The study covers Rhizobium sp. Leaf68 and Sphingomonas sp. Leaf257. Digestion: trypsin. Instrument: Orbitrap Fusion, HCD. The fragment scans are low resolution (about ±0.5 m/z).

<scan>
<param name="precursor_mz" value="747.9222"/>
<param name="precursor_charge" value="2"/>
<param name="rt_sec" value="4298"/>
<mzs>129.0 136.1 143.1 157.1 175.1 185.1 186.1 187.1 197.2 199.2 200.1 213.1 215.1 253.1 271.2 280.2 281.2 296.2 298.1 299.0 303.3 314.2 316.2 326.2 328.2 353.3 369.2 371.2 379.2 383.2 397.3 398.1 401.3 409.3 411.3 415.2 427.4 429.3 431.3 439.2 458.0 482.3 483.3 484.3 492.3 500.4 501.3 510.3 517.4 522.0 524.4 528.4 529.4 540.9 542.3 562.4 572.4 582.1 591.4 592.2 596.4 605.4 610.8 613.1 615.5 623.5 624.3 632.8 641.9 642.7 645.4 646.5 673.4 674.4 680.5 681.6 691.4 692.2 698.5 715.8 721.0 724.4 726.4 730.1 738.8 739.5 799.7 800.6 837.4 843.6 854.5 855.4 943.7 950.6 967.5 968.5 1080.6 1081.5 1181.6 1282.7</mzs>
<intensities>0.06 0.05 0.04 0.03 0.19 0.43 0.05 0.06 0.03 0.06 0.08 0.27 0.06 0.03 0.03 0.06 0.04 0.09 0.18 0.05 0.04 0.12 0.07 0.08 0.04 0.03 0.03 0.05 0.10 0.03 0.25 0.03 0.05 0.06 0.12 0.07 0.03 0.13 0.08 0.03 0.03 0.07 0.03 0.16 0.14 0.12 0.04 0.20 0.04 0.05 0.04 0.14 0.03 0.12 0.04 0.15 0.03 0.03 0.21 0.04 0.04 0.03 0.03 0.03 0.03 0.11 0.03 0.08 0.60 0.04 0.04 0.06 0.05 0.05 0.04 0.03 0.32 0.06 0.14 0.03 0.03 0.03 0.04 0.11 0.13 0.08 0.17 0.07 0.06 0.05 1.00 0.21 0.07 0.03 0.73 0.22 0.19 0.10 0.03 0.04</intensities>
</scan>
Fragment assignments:
| m/z | ion |
|---|---|
| 175.1 | y1 +R |
| 303.3 | y2 +K |
| 431.3 | y3 +Q |
| 562.4 | y4 +M |
| 691.4 | y5 +E |
| 854.5 | y6 +Y |
| 967.5 | y7 +I |
| 484.3 | y7++ |
| 1080.6 | y8 +L |
| 540.9 | y8++ |
| 1181.6 | y9 +T |
| 591.4 | y9++ |
| 1282.7 | y10 +T |
| 641.9 | y10++ |
| 698.5 | y11++ +L |
| 213.1 | b2 +VL |
| 314.2 | b3 +T |
| 415.2 | b4 +T |
| 528.4 | b5 +L |
| 157.1 | y1-H2O |
| 673.4 | y5-H2O |
| 837.4 | y6-NH3 |
| 950.6 | y7-NH3 |
| 632.8 | y10-H2O++ |
| 296.2 | b3-H2O |
| 397.3 | b4-H2O |
| 510.3 | b5-H2O |
| 623.5 | b6-H2O |
| 185.1 | a2 |
| 500.4 | a5 |
| 738.8 | parent-H2O++ |
| 136.1 | immonium Y |
| 398.1 | b4-H2O 13C |
| 529.4 | b5 13C |
| 692.2 | y5 13C |
| 855.4 | y6 13C |
| 968.5 | y7 13C |
| 1081.5 | y8 13C |
Rank 1: VLTTLIYEMQKR (confidence 99%)
PTMs: none
Molecular formula: C67H115N17O19S
Calculated mass: 1493.8276 Da
Explained intensity: 67%
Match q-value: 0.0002
Neutral mass: 1493.830 Da
Residues whose order the peaks leave open: none